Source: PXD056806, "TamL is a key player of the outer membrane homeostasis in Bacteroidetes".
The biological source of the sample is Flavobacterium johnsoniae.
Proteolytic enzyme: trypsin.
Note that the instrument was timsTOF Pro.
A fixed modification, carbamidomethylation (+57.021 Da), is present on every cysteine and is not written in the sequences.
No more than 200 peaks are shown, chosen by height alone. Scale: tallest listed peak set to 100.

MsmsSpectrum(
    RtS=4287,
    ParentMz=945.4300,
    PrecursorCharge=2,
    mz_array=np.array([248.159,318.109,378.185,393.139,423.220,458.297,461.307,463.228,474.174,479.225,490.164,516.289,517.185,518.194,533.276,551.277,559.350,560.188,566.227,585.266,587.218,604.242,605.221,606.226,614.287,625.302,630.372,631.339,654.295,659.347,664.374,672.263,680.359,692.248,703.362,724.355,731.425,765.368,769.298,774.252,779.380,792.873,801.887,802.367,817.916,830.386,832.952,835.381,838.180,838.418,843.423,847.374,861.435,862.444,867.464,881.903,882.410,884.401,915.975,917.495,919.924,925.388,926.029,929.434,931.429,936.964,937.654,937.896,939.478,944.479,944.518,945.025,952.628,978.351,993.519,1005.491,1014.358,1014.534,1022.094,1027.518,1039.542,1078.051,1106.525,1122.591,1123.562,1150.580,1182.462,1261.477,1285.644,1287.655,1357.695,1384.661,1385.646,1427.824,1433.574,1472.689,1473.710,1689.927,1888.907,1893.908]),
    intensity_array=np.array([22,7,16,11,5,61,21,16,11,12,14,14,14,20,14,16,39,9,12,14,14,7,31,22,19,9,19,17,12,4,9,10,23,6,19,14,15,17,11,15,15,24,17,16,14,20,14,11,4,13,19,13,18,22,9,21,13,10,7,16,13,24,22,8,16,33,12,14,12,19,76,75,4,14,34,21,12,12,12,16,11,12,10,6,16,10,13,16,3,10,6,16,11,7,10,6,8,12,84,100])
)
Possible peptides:
* ESAMDAYEDFTATPLTK: confident, 99%
Modifications: none
Molecular formula: C82H124N18O31S
Calculated mass: 1888.8401 Da
Mass error: +2.8 ppm
Share of listed intensity explained: 16%
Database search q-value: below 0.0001
Protein: Transporter, CPA2 family (SAMN05444388_102239, A0A1M5ITT9)
Species: Flavobacterium johnsoniae
Measured neutral mass: 1888.845 Da
Order not fixed by the main ion series: E1-A6, Y7-E8, D9-F10, P14-L15, T16-K17
Explained peaks:
* 248.159 = y2+
* 458.297 = y4+
* 559.350 = y5+
* 630.372 = y6+
* 731.425 = y7+
* 993.519 = y9+
* 1285.644 = y11+
* 605.221 = b6+
* 792.873 = y14-H2O++
* 587.218 = b6-H2O+
* 606.226 = b6+ isotope